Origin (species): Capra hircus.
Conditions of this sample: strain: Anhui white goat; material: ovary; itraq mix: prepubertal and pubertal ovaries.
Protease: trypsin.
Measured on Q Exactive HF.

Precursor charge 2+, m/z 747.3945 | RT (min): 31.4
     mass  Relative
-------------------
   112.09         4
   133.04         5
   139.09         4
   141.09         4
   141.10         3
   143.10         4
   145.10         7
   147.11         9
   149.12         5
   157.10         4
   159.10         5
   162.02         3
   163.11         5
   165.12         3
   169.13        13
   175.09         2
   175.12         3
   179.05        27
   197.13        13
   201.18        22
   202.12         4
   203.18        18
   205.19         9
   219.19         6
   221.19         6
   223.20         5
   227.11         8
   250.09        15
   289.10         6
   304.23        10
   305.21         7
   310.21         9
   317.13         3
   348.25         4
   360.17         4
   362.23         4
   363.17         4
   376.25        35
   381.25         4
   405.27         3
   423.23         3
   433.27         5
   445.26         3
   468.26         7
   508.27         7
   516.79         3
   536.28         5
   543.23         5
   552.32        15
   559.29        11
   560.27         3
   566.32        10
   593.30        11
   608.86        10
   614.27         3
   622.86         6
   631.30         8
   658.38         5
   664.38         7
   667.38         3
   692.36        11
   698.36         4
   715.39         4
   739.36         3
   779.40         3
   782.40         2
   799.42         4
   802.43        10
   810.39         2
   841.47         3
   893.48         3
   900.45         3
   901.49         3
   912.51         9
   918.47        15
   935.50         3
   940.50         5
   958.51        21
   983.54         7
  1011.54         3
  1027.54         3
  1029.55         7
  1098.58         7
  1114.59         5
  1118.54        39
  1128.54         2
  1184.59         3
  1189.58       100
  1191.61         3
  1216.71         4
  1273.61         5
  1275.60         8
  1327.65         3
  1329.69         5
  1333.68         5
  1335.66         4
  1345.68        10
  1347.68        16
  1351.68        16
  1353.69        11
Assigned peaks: 1118.54 [y(10)+], 376.25 [b(1)+], 179.05 [y(1)+], 958.51 [y(9)+], 918.47 [b(6)-NH3+], 250.09 [y(2)+], 692.36 [b(4)+], 593.30 [b(3)+], 559.29 [y(5)+], 566.32 [b(8)++], 802.43 [y(7)+], 310.21 [internal PVI], 664.38 [a(4)+], 508.27 [b(7)-NH3++], 468.26 [b(6)++], 622.86 [b(9)++], 1114.59 [b(8)-NH3+], 133.04 [imm(C(cam))], 536.28 [b(2)+], 940.50 [y(9)-H2O+], 658.38 [b(10)++], 363.17 [y(3)+], 381.25 [internal PVIA], 715.39 [y(6)+], 112.09 [imm(R-NH3)], 348.25 [a(1)+], 698.36 [y(6)-NH3+], 317.13 [internal C[Carbamidomethyl]GV], 779.40 [b(5)+], 935.50 [b(6)+], 516.79 [b(7)++], 901.49 [y(8)+]
Proposed peptide: [iTRAQ8plex]-AC[Carbamidomethyl]GVSRPVIAC[Carbamidomethyl]
Conf.: 99%
Alternatives: nothing close
Modifications: an iTRAQ 8-plex tag on the N-terminus, carbamidomethylation on C2 and carbamidomethylation on C11
Molecular formula: C55[13C]7H108N19[15N]O18S2
Precursor error: -3.5 ppm
Intensity explained: 37%
Precursor neutral mass: 1492.774 Da
Stretches of unproven order: none